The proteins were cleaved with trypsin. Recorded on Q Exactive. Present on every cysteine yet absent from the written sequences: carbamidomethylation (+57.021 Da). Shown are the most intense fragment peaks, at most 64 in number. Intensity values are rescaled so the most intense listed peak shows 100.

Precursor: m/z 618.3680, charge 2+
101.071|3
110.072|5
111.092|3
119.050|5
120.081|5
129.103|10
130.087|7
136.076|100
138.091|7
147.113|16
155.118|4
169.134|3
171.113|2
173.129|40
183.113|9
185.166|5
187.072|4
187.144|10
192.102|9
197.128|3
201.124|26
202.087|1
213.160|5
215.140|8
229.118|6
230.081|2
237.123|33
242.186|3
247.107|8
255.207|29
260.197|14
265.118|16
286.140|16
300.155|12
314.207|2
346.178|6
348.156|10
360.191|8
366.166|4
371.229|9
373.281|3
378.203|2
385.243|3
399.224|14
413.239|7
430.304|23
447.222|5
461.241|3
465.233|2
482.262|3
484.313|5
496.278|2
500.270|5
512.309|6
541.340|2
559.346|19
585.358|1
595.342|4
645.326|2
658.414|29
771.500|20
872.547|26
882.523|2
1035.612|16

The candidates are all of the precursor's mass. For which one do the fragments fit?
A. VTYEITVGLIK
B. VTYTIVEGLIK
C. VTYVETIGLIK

Result: B, VTYTIVEGLIK. Matching b and y ions: 7 for A, 11 for B and 7 for C.

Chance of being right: 99%
Interpreted peaks: y1-H2O at 129.103, y1-NH3 at 130.087, immonium Y at 136.076, y1 at 147.113, GL internal at 171.113, a2 at 173.129, b2-H2O at 183.113, IV-CO internal at 185.166, EG internal at 187.072, TI-CO internal at 187.144, TI-H2O internal at 197.128, b2 at 201.124, IV internal at 213.160, TI internal at 215.140, VE internal at 229.118, TY-CO internal at 237.123, y2-H2O at 242.186, TY-H2O internal at 247.107, y2 at 260.197, TY internal at 265.118, VEG internal at 286.140, EGL internal at 300.155, TIV internal at 314.207, b3-H2O at 346.178, TYT-H2O internal at 348.156, YTI-H2O internal at 360.191, TYT internal at 366.166, y3 at 373.281, YTI internal at 378.203, IVEG internal at 399.224, EGLI internal at 413.239, y4 at 430.304, b4-H2O at 447.222, b4 at 465.233, y5-H2O at 541.340, y5 at 559.346, y6 at 658.414, y7 at 771.500, y8 at 872.547, y9 at 1035.612